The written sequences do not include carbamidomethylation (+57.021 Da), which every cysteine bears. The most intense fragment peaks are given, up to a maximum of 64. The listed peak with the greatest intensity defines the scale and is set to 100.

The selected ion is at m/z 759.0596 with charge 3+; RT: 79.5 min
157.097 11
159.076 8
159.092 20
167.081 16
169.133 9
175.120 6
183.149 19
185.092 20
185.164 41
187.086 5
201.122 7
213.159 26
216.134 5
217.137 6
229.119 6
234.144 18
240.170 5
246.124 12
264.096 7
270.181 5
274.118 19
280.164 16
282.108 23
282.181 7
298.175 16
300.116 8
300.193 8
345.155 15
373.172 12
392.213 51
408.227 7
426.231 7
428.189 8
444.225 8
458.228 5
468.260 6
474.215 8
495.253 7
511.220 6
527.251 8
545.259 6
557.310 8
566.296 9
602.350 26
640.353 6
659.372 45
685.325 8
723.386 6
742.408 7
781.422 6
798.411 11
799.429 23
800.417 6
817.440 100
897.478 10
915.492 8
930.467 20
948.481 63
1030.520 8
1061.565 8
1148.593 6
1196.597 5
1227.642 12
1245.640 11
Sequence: IVSWATTGVDPSIMGTGPISASK, probability 99%
Modified residues: none | Chemical formula: C100H163N25O33S | Calculated mass: 2274.1566 Da | Precursor error: +0.2 ppm | Matched intensity: 82% | Cleavages seen: 13 of 22 | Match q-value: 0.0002 | Order not fixed by the main ion series: I1-V2, W4-A5, T6-V9, G15-T16, P18-I19, S20-A21, S22-K23
What each peak is:
mz,ion
157.097,internal GV
159.076,internal TG
159.092,immonium W
167.081,internal PS-H2O
185.092,internal PS
185.164,a2
201.122,internal SI
213.159,b2
216.134,y2-H2O
234.144,y2
246.124,internal SW-CO
274.118,internal SW
280.164,internal PSI-H2O
282.108,internal DPS-H2O
282.181,b3-H2O
298.175,internal PSI
300.116,internal DPS
300.193,b3
345.155,internal SWA
373.172,internal TGVD
392.213,y4
444.225,internal VSWA
468.260,b4-H2O
557.310,b5
602.350,y6
659.372,y7
742.408,y8-H2O
798.411,b8-H2O
799.429,y9-H2O
800.417,y9-NH3
817.440,y9
897.478,b9-H2O
915.492,b9
930.467,y10-H2O
948.481,y10
1030.520,b10
1061.565,y11
1148.593,y12
1196.597,b12-H2O
1227.642,y13-H2O
1245.640,y13

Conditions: Species of origin: Hyphomicrobium sp. MC8b. Sample details: strain: MC8b; material: cells; medium: mineral minimal medium; time: exponential phase; genome: PRJEB40967. Proteolytic enzyme: trypsin. For these measurements the instrument was Q Exactive HF.